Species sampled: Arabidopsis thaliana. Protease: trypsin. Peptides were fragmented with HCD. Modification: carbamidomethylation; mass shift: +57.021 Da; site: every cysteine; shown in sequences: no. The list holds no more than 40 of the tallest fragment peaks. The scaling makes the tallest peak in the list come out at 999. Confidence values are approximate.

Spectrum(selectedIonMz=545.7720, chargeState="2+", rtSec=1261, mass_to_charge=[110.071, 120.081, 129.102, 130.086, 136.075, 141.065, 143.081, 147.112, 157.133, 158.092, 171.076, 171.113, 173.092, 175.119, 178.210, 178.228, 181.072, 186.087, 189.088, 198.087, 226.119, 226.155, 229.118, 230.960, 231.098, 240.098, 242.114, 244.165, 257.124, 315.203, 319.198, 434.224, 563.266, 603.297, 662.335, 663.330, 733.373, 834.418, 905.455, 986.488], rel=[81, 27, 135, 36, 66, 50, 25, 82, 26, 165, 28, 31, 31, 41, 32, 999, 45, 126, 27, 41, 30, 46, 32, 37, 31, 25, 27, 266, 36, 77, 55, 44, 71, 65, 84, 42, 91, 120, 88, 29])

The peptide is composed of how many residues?
Length: 11 residues.

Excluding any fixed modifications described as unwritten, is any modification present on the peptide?
None.

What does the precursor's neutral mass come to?
By the relation M = (m/z − 1.00728) × 2, M is 1089.529 Da.

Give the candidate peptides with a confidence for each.
NAATAVEDTAK
Estimated probability: 99%

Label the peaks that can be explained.
y(1)-H2O at 129.102, y(1)-NH3 at 130.086, y(1) at 147.112, a(2) at 158.092, b(2) at 186.087, b(3)-NH3 at 240.098, b(3) at 257.124, y(3) at 319.198, y(4) at 434.224, y(5) at 563.266, y(6) at 662.335, y(7) at 733.373, y(8) at 834.418, y(9) at 905.455

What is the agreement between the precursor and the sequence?
m/z calculated: 545.7724. Resulting error: -0.7 ppm.

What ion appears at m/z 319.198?
Ion: y(3). m/z: 319.198. Corresponds to the last 3 residues (TAK), charge 1+.

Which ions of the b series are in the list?
b2 and b3.